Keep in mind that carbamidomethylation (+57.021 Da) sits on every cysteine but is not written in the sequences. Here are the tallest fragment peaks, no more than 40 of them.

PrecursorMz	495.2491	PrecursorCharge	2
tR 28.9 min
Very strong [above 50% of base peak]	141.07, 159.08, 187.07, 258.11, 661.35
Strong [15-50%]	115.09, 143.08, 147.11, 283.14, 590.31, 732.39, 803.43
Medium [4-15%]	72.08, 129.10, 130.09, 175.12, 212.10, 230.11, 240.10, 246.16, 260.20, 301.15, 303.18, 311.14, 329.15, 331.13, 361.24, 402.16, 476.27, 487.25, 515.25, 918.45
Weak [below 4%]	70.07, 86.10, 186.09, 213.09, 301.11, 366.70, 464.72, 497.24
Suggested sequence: ADAAANDTLK (99%)
PTMs: none
Elemental formula: C40H68N12O17
Precursor mass error: +1.1 ppm
Bond coverage: 9 of 9
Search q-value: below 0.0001
From protein: Insulin-cleaving metalloproteinase outer membrane protein (icmP, Q9HW32)
Organism: Pseudomonas aeruginosa
Observed mass: 988.484 Da
Fragment assignments: 86.10 imm. L/I | 115.09 internal-AA-CO | 129.10 y1-H2O | 130.09 y1-NH3 | 143.08 internal-AA | 147.11 y1 | 159.08 a2 | 186.09 internal-AN | 187.07 b2 | 230.11 a3 | 240.10 b3-H2O | 258.11 b3 | 260.20 y2 | 301.11 internal-AND | 301.15 a4 | 311.14 b4-H2O | 329.15 b4 | 331.13 internal-NDT | 361.24 y3 | 366.70 y7++ | 402.16 internal-ANDT | 476.27 y4 | 590.31 y5 | 661.35 y6 | 732.39 y7 | 803.43 y8 | 918.45 y9

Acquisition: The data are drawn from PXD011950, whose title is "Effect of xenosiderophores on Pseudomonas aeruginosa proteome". Organism of origin: Pseudomonas aeruginosa PAO1. Conditions of this sample: strain: PAO1; material: cell lysate; medium: iron-starvation medium. Proteins were digested with trypsin. Source instrument: Q Exactive.